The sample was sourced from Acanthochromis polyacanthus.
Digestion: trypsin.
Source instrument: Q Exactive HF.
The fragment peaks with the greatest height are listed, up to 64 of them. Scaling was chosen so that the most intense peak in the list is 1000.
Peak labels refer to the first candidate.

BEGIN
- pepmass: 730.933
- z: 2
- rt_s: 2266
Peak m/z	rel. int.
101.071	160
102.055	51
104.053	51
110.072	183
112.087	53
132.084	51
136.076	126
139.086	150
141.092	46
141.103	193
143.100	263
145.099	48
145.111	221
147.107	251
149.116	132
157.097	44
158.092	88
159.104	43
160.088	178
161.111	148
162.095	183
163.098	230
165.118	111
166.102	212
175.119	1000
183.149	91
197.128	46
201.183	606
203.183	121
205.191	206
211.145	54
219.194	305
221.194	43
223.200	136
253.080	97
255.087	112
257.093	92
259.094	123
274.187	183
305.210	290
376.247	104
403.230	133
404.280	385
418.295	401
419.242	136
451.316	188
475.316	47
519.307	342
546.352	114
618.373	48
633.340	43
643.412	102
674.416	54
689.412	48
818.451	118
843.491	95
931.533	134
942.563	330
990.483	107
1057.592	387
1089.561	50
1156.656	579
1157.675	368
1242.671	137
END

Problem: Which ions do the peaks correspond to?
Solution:
- y1+ +R, 175.119
- y5+, 643.412
- y7+ +AE, 843.491
- y8+ +V, 942.563
- y9+ +D, 1057.592
- b1+ +[+304.2054]-V, 404.280
- b2+ +D, 519.307
- b3+ +V, 618.373
- b4+ +A, 689.412
- b5+ +E, 818.451
- b6+ +L, 931.533
- y1-NH3+, 158.092
- imm(E), 102.055
- imm(R-NH3), 112.087
- whole tag, 305.210

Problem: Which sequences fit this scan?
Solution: [+304.2054]-VDVAELLLER (prob. 99%)

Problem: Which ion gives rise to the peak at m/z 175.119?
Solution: You are looking at y1+ at m/z 175.119, which corresponds to the last residue (R), charge 1+.

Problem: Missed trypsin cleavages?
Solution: Missed cleavages: none.

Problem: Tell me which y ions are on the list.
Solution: y1, y5, y7, y8 and y9.